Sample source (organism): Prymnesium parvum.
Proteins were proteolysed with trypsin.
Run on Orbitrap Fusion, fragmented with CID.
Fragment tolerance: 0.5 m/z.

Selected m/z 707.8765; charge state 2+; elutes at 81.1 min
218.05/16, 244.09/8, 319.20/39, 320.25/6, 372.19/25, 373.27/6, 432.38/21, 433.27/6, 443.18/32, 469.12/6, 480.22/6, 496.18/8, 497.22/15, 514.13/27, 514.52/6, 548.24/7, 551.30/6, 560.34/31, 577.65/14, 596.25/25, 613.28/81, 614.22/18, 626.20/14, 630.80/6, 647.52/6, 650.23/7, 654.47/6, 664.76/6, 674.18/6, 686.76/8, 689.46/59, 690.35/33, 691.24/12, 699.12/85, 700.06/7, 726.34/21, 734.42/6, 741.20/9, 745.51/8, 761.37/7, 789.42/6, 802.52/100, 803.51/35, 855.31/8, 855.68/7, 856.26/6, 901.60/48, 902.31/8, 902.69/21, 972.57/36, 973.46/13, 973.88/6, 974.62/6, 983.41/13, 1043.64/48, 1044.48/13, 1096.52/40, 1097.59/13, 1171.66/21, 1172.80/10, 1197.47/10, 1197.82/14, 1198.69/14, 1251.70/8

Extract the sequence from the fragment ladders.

For the precursor at m/z 707.8765 in charge state 2+, the neutral mass is 1413.738 Da.

The y ladder begins at 19.018 (water plus a proton) and is read from the C-terminus:
y2 218.05: +199.03 = a gap (could be A + K/Q, in either order)
y3 319.20: +101.15 = T
y4 432.38: +113.18 = L/I
y5 560.34: +127.96 = K/Q
y6 689.46: +129.12 = E
y7 802.52: +113.06 = L/I
y8 901.60: +99.08 = V
y9 972.57: +70.97 = A
y10 1043.64: +71.07 = A
y11 1171.66: +128.02 = K/Q
MH+ minus the last y ion: 243.09 = a gap (could be D + K/Q, or E + N, or G + W, or R + S, in either order)

b series from the N-terminal end, starting value H+ (1.007):
b2 244.09: +243.08 = a gap (could be D + K/Q, or E + N, or G + W, or R + S, in either order)
b3 372.19: +128.10 = K/Q
b4 443.18: +70.99 = A
b5 514.13: +70.95 = A
b6 613.28: +99.15 = V
b7 726.34: +113.06 = L/I
b8 855.31: +128.97 = E
b9 983.41: +128.10 = K/Q
b10 1096.52: +113.11 = L/I
b11 1197.47: +100.95 = T
Remainder from the last b ion to MH+ minus water: 199.27 = a gap (could be A + K/Q, in either order)

What the steps support is (243.08 Da)(K/Q)AAVLE(K/Q)LT(199.03 Da); they leave the rest open. I and L are not distinguished.

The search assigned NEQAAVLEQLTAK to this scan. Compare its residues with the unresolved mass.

NE accounts for the 243.08 gap (calc. 243.086).
AK accounts for the 199.03 gap (calc. 199.132).
Its calculated mass is 1413.746 Da, and the precursor gives 1413.738.

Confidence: 0.99
Fragment annotation:
218.05,y2
319.20,y3
432.38,y4
560.34,y5
689.46,y6
802.52,y7
901.60,y8
972.57,y9
1043.64,y10
1171.66,y11
244.09,b2
372.19,b3
443.18,b4
514.13,b5
613.28,b6
726.34,b7
855.31,b8
983.41,b9
1096.52,b10
1197.47,b11
496.18,b5-H2O
497.22,b5-NH3
596.25,b6-NH3
1251.70,b12-NH3
699.12,prec-H2O^2
373.27,b3 13C
433.27,y4 13C
614.22,b6 13C
690.35,y6 13C
803.51,y7 13C
973.46,y9 13C
1044.48,y10 13C
1097.59,b10 13C
1172.80,y11 13C